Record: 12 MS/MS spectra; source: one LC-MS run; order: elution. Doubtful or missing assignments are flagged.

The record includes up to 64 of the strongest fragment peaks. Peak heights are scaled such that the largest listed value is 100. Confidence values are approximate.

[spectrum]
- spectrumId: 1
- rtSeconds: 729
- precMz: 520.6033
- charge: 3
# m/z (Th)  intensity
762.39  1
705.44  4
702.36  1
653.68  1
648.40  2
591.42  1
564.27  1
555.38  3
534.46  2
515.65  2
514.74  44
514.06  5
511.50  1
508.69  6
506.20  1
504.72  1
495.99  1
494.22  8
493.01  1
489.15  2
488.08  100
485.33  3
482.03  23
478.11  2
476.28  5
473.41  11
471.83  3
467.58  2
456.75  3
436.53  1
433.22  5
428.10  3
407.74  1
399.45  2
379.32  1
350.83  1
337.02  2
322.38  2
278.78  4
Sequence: [TMT6plex]-RTS[Phospho]SGGGGGTGK[TMT6plex]
Conf.: toss-up
Competing matches: [TMT6plex]-RT[Phospho]SSGGGGGTGK[TMT6plex] - long shot; [TMT6plex]-RTSS[Phospho]GGGGGTGK[TMT6plex] - long shot
The fragments leave the site open.
Protein: ERC protein 2 (Erc2, Q6PH08)
Precursor neutral mass: 1558.788 Da
Interpreted peaks, assuming the first:
278.78: b3-H3PO4++
322.38: b4-H3PO4++
433.22: y2
456.75: b7++
476.28: b8-H2O++
485.33: b8++
488.08: precursor-H3PO4+++
514.06: b9++
514.74: precursor-H2O+++
555.38: b10-H2O++
648.40: y5
705.44: y6

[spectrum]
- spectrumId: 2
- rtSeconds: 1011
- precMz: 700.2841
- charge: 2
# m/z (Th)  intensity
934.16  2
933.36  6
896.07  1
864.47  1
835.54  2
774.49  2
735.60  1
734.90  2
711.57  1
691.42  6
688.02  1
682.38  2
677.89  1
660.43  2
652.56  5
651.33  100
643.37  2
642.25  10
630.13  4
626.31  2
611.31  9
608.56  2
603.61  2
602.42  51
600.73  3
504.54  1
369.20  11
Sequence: [TMT6plex]-S[Phospho]GGDTHS[Phospho]PPR
Conf.: very likely
Modifications: a TMT 6/10/11-plex tag on the N-terminus, phosphorylation on S1 and phosphorylation on S7
Elemental formula: C48[13C]4H85N16[15N]O24P2
Error: +0.2 ppm
Protein: SLIT-ROBO Rho GTPase-activating protein 3 (Srgap3, Q812A2)
Precursor neutral mass: 1398.554 Da
Residues whose order the peaks leave open: S1-D4, T5-H6, S7-R10
Interpreted peaks:
369.20: y3 or a1
651.33: precursor-H3PO4++
691.42: precursor-H2O++
774.49: y6
864.47: b6
933.36: b7-H3PO4

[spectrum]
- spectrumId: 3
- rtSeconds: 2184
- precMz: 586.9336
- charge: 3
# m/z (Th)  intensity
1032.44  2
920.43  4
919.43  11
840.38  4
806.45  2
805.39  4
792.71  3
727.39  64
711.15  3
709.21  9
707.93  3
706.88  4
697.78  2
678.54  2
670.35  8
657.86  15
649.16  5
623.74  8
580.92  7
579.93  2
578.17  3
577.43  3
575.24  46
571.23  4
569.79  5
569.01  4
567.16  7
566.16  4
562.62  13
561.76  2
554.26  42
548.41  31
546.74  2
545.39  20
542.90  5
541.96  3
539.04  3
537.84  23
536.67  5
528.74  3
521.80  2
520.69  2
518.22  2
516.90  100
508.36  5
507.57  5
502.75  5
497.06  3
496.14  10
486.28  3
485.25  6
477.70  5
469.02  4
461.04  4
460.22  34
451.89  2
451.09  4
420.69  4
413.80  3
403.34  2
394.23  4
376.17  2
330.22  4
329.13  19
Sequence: [TMT6plex]-STGDSQNLGSSS[Phospho]PGR
Conf.: very likely
Modifications: a TMT 6/10/11-plex tag on the N-terminus and phosphorylation on S12
Elemental formula: C63[13C]4H113N21[15N]O31P
Error: +0.3 ppm
Protein: Growth arrest-specific protein 7 (Gas7, Q60780)
Precursor neutral mass: 1757.779 Da
Residues whose order the peaks leave open: S1-Q6, P13-R15
Interpreted peaks:
329.13: y3
420.69: y8++
460.22: b7++
485.25: y5-H3PO4
496.14: y4
497.06: y4 M+1
516.90: b8++
545.39: b9++
554.26: precursor-H3PO4+++
623.74: b11-H2O++ or b11-NH3++
670.35: y6
709.21: y7-H2O
727.39: y7
805.39: b6
806.45: b6 M+1
840.38: y8
919.43: b7
920.43: b7 M+1
1032.44: b8

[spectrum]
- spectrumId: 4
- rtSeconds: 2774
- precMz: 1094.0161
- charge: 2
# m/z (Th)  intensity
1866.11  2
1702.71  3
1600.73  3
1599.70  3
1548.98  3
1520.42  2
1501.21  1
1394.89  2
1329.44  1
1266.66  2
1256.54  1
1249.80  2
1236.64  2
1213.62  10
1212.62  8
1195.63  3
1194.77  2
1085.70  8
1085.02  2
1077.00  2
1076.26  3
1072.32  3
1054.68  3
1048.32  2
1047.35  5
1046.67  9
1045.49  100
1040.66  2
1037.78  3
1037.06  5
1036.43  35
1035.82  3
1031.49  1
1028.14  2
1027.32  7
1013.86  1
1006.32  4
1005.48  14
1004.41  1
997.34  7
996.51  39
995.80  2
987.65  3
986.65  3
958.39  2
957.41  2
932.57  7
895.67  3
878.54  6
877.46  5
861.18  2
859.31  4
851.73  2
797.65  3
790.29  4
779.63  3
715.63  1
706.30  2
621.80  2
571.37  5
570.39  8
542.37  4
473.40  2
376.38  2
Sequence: [TMT6plex]-SRS[Phospho]PGT[Phospho]PAGEGSGSPPK[TMT6plex]
Conf.: likely
Competing matches: [TMT6plex]-S[Phospho]RSPGT[Phospho]PAGEGSGSPPK[TMT6plex] - long shot; [TMT6plex]-S[Phospho]RS[Phospho]PGTPAGEGSGSPPK[TMT6plex] - long shot
The fragments leave the site open.
Protein: Alpha-adducin (Add1, Q9QYC0)
Precursor neutral mass: 2186.018 Da
Interpreted peaks, assuming the first:
542.37: b3-H3PO4
570.39: y3
877.46: b6-H3PO4
958.39: b6-NH3
987.65: y8
1072.32: b7
1085.02: precursor-H2O++
1195.63: y11-NH3
1212.62: y11
1599.70: b14-H2O

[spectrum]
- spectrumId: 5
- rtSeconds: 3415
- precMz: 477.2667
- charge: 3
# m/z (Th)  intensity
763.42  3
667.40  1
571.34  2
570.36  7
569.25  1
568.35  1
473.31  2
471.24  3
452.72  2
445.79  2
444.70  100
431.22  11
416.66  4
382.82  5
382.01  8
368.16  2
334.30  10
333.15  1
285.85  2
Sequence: [TMT6plex]-TAS[Phospho]PPPPPK[TMT6plex]
Conf.: very likely
Competing matches: [TMT6plex]-T[Phospho]ASPPPPPK[TMT6plex] - long shot
The fragments leave the site open.
Modifications: a TMT 6/10/11-plex tag on the N-terminus, phosphorylation on S3 and a TMT 6/10/11-plex tag on K9
Elemental formula: C57[13C]8H107N12[15N]2O19P
Error: -0.1 ppm
Protein: Serine/arginine repetitive matrix protein 1 (Srrm1, Q52KI8)
Precursor neutral mass: 1428.778 Da
Residues whose order the peaks leave open: T1-S3, P8-K9
Interpreted peaks, assuming the first:
285.85: y3++
334.30: y4++
444.70: precursor-H3PO4+++
471.24: b3-H3PO4
473.31: y2
568.35: b4-H3PO4
569.25: b3
570.36: y3
571.34: y3 M+1
667.40: y4
763.42: b5

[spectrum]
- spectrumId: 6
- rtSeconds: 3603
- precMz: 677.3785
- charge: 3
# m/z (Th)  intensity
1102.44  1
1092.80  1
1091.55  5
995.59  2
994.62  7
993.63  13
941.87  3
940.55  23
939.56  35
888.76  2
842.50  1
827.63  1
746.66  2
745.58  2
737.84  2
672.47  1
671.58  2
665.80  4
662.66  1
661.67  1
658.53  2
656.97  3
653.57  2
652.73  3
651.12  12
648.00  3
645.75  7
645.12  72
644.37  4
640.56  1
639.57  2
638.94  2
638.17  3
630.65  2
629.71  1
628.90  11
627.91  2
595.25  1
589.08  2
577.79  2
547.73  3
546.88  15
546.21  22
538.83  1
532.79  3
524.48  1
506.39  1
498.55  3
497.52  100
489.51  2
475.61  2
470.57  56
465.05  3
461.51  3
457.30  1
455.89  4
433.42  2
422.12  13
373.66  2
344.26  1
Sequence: [TMT6plex]-NIVTPRT[Phospho]PPPSQGK[TMT6plex]
Conf.: very likely
Modifications: a TMT 6/10/11-plex tag on the N-terminus, phosphorylation on T7 and a TMT 6/10/11-plex tag on K14
Elemental formula: C81[13C]8H151N22[15N]2O27P
Error: +0.5 ppm
Protein: Myelin basic protein (Mbp, P04370)
Precursor neutral mass: 2029.114 Da
Residues whose order the peaks leave open: N1-R6, P10-K14
Interpreted peaks:
422.12: y6++
455.89: b6++
470.57: y7++
497.52: b7-H3PO4++
546.21: b7++ or b8-H3PO4++
645.12: precursor-H3PO4+++
745.58: y5
939.56: y7
940.55: y7 M+1
993.63: b7-H3PO4
994.62: b7-H3PO4 M+1
1091.55: b7

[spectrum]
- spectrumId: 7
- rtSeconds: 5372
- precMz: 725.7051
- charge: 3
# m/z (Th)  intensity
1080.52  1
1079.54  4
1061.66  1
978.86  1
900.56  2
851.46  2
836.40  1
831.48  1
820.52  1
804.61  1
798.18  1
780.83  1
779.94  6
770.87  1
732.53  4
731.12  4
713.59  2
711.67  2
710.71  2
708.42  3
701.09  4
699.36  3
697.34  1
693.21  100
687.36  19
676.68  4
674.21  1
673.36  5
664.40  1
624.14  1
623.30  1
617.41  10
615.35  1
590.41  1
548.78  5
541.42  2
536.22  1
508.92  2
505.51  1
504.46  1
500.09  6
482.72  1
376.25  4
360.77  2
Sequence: [TMT6plex]-RQHS[Phospho]YDTFVDLQK[TMT6plex]
Conf.: near certain
Modifications: a TMT 6/10/11-plex tag on the N-terminus, phosphorylation on S4 and a TMT 6/10/11-plex tag on K13
Elemental formula: C88[13C]8H150N23[15N]2O30P
Error: +0.3 ppm
Protein: Glutamate receptor ionotropic, NMDA 2B (Grin2b, Q01097)
Precursor neutral mass: 2174.093 Da
Residues whose order the peaks leave open: R1-V9, L11-Q12
Interpreted peaks:
376.25: y1
500.09: b6-H3PO4++
617.41: y3
673.36: b9-H3PO4++
693.21: precursor-H3PO4+++
731.12: b10-H3PO4++
732.53: y4
779.94: b10++
851.46: b12-H3PO4++
900.56: b12++

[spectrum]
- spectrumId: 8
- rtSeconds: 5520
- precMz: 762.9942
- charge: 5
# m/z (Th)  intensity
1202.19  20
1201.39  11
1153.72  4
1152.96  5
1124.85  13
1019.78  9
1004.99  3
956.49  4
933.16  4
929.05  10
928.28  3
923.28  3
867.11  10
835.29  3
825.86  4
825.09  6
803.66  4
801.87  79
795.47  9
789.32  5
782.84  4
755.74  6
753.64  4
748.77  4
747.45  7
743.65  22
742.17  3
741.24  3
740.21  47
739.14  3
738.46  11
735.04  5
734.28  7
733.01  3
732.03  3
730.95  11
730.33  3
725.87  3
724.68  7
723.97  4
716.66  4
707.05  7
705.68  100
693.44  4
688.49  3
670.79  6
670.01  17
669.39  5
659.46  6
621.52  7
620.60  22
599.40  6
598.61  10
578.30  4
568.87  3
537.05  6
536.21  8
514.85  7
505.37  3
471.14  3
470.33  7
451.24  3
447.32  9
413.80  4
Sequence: [TMT6plex]-K[TMT6plex]AEAAAAPAVAPGPAQPGHVS[Phospho]PTPATTS[Phospho]PGEK[TMT6plex]
Conf.: toss-up
Competing matches: [TMT6plex]-K[TMT6plex]AEAAAAPAVAPGPAQPGHVSPT[Phospho]PATTS[Phospho]PGEK[TMT6plex] - long shot; [TMT6plex]-K[TMT6plex]AEAAAAPAVAPGPAQPGHVS[Phospho]PT[Phospho]PATTSPGEK[TMT6plex] - long shot
The fragments leave the site open.
Precursor neutral mass: 3809.935 Da
Interpreted peaks, assuming the first:
505.37: y2
536.21: b7++
620.60: b9++
659.46: y4
670.01: b10++
705.68: b11++
743.65: precursor-H3PO4^5
1124.85: y19++
1201.39: y21++

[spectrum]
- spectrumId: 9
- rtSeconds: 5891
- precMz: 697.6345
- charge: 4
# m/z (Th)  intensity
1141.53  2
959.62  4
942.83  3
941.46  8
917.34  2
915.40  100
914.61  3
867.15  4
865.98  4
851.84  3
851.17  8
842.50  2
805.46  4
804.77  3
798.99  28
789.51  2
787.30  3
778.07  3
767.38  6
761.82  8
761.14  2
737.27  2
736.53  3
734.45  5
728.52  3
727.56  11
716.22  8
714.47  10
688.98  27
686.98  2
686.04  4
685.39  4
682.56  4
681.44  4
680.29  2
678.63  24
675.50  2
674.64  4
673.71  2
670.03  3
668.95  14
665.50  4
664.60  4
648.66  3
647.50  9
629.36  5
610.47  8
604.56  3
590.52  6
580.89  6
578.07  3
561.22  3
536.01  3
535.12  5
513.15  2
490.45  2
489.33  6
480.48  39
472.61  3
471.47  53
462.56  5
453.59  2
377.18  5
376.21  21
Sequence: [TMT6plex]-TPALS[Phospho]PQRPLTTQQPQSGTLK[TMT6plex]
Conf.: toss-up
Competing matches: [TMT6plex]-T[Phospho]PALSPQRPLTTQQPQSGTLK[TMT6plex] - long shot
The fragments leave the site open.
Protein: Synapsin-2 (Syn2, Q64332)
Precursor neutral mass: 2786.509 Da
Interpreted peaks, assuming the first:
376.21: y1
377.18: y1 M+1
471.47: a3 or y2-H2O
480.48: y7++
489.33: y2
490.45: y2 M+1
590.52: y3
647.50: y4
648.66: y4 M+1
681.44: b5-H3PO4
686.04: b10++
727.56: b11-H2O++
734.45: y5
736.53: b11++
851.17: b13++
865.98: b14-H3PO4++
914.61: b15-H3PO4++
915.40: b14++
941.46: y7-H2O
959.62: y7

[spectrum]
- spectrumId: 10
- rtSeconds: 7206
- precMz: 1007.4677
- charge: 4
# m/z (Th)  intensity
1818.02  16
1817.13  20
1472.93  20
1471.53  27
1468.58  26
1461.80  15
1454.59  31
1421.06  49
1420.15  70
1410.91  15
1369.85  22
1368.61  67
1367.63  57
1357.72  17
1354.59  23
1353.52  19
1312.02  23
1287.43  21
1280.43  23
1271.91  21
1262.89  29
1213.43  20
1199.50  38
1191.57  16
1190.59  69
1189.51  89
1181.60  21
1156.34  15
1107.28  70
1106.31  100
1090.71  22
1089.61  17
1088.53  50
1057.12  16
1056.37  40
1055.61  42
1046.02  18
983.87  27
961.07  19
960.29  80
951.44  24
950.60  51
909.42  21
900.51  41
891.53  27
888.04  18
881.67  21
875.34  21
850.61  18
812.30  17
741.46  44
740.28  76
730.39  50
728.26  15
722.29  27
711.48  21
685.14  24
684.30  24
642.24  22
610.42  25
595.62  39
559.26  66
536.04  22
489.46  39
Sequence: [TMT6plex]-SATPATDGSATPATDGSVTPATDGSITPATDGSVT[Phospho]PATDR
Conf.: very likely
Modifications: a TMT 6/10/11-plex tag on the N-terminus and phosphorylation on T35
Elemental formula: C159[13C]4H266N44[15N]O71P
Error: -0.3 ppm
Protein: CaM kinase-like vesicle-associated protein (Camkv, Q3UHL1)
Precursor neutral mass: 4025.842 Da
Residues whose order the peaks leave open: S1-A10, P12-A13, T14-V18, P20-I26, P28-A29, T30-V34, P36-R40
Interpreted peaks:
559.26: y5
642.24: y6-H3PO4
684.30: y13++
722.29: y6-H2O
740.28: y6
741.46: y6 M+1
909.42: y8-NH3 or b18++
1055.61: y21++
1088.53: b10
1089.61: b10 M+1
1106.31: y22++
1189.51: b11
1190.59: b11 M+1
1199.50: y11
1280.43: b26++
1357.72: b13
1367.63: y13
1468.58: y14

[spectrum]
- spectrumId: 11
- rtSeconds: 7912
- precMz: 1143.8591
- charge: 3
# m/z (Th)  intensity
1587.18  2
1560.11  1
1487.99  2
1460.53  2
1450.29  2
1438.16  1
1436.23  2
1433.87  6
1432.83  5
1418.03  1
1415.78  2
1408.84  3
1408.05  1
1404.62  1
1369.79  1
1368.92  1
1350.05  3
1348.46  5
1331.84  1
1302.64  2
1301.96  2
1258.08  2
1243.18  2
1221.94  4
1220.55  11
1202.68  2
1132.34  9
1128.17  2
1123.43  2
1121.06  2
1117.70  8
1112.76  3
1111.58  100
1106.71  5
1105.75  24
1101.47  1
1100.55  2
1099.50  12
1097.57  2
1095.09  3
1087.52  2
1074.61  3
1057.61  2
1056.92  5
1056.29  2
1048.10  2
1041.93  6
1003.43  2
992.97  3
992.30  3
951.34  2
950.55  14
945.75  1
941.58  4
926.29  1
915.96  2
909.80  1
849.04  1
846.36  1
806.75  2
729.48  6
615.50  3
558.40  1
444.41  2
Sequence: [TMT6plex]-VDNSSLTGESEPQTRS[Phospho]PDFTNENPLETR
Conf.: near certain
Modifications: a TMT 6/10/11-plex tag on the N-terminus and phosphorylation on S16
Elemental formula: C136[13C]4H223N39[15N]O58P
Error: -0.5 ppm
Protein: Sodium/potassium-transporting ATPase subunit alpha-1 (Atp1a1, Q8VDN2)
Precursor neutral mass: 3428.555 Da
Residues whose order the peaks leave open: V1-D2, N3-E9, S10-S16, P17-D18, F19-E22, P24-R28
Interpreted peaks:
444.41: b2
615.50: y5
729.48: y6
950.55: b16-H3PO4++
1105.75: b18++
1111.58: precursor-H3PO4+++
1132.34: b9
1220.55: y10
1432.83: y12

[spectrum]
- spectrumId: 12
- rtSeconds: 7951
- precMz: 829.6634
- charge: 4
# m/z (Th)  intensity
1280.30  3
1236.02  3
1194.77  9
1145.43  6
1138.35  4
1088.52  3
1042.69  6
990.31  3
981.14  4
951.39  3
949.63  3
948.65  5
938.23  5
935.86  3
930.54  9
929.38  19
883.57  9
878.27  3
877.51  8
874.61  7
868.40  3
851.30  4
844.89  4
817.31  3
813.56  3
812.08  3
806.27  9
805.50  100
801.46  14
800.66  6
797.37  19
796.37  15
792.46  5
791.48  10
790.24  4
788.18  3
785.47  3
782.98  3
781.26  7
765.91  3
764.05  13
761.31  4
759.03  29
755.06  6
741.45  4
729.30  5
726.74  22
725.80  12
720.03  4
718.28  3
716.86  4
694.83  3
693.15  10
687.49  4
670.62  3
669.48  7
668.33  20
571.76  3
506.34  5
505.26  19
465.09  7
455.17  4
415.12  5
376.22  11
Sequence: [TMT6plex]-LPVSSSTS[Phospho]NLHVDREQDVITC[Carbamidomethyl]YEK[TMT6plex]
Conf.: long shot
Competing matches: [TMT6plex]-LPVSSST[Phospho]SNLHVDREQDVITC[Carbamidomethyl]YEK[TMT6plex] - long shot; [TMT6plex]-LPVS[Phospho]SSTSNLHVDREQDVITC[Carbamidomethyl]YEK[TMT6plex] - long shot; [TMT6plex]-LPVSS[Phospho]STSNLHVDREQDVITC[Carbamidomethyl]YEK[TMT6plex] - long shot
The fragments leave the site open.
Protein: Tetratricopeptide repeat protein 7B (Ttc7b, E9Q6P5)
Precursor neutral mass: 3314.624 Da
Interpreted peaks, assuming the first:
376.22: y1
505.26: y2
506.34: y2 M+1
668.33: y3
669.48: y3 M+1
693.15: y9++ or b17-H3PO4+++
725.80: b17+++
759.03: b18+++
764.05: b19-H3PO4+++
796.37: b19+++
805.50: precursor-H3PO4++++
883.57: b21+++ or b7-H2O
929.38: y5
930.54: y5 M+1

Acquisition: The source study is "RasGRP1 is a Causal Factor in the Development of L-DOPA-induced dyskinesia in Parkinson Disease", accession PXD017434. Origin (species): Mus musculus. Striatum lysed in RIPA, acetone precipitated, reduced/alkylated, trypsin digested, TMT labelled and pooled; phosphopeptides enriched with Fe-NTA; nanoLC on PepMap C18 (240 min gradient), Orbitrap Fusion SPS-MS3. Conditions of this sample: material: striatum; treatment: L-DOPA; extract: phosphopeptide enrichment (Fe-NTA). Digest: trypsin. Instrument: Orbitrap Fusion, CID. Fragment m/z values are accurate only to about 0.5.